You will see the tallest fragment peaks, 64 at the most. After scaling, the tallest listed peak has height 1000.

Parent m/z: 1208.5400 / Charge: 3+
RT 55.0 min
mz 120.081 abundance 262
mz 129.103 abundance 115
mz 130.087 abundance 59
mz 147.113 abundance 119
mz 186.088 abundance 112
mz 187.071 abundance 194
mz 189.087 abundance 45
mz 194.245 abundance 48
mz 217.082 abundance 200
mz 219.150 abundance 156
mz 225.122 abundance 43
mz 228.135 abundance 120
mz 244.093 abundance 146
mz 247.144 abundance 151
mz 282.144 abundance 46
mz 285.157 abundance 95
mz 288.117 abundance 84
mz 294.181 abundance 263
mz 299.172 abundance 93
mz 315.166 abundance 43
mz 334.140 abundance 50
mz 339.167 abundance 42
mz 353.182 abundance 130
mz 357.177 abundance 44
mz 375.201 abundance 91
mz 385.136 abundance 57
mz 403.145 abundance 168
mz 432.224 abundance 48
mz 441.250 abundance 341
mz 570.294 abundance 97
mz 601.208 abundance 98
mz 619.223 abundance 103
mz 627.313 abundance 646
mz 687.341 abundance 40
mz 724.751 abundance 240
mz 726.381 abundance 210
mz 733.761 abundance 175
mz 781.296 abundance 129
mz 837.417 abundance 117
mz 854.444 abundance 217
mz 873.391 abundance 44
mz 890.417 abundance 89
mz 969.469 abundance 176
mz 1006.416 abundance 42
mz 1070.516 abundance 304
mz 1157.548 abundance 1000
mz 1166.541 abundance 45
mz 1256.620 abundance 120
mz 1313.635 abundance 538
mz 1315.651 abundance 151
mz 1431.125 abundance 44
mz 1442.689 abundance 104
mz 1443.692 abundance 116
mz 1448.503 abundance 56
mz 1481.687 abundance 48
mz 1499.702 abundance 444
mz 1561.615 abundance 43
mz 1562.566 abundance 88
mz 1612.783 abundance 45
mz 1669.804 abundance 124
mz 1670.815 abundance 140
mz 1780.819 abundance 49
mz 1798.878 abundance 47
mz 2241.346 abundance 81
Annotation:
* 147.113 = y1
* 294.181 = y2
* 441.250 = y3
* 570.294 = y4
* 627.313 = y5
* 726.381 = y6
* 854.444 = y7
* 969.469 = y8
* 1070.516 = y9
* 1157.548 = y10
* 1256.620 = y11
* 1313.635 = y12
* 1442.689 = y13
* 1499.702 = y14
* 1612.783 = y15
* 1669.804 = y16
* 217.082 = b2
* 288.117 = b3
* 403.145 = b4
* 619.223 = b6
* 129.103 = y1-H2O
* 130.087 = y1-NH3
* 837.417 = y7-NH3
* 1481.687 = y14-H2O
* 1780.819 = y17-NH3
* 385.136 = b4-H2O
* 601.208 = b6-H2O
* 1448.503 = b14-H2O
* 1562.566 = b15-NH3
* 189.087 = a2
* 186.088 = int QG
* 187.071 = int DA
* 219.150 = int FV-CO
* 228.135 = int VQ
* 244.093 = int DQ
* 247.144 = int FV
* 285.157 = int VQG
* 299.172 = int QGL
* 334.140 = int GEF
* 357.177 = int GLGE
* 375.201 = int FVQ
* 432.224 = int FVQG
* 120.081 = imm. F
* 1443.692 = y13 13C
* 1670.815 = y16 13C
Likeliest peptide: TDADSESDNSDNNTIFVQGLGEGVSTDQVGEFFK with an M+1 precursor (highly likely, 90%)
PTMs: none; Molecular formula: C152H228N40O63; Backbone bonds with an ion: 20 of 33; From protein: TATA-binding protein-associated factor 2N (TAF15, Q92804); Location: 222-255; Organism: Homo sapiens; Stretches of unproven order: T1-D2, S5-E6, S7-Q18

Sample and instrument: Material from Homo sapiens was analysed. Enzyme used for proteolysis: trypsin. Fragmentation = HCD.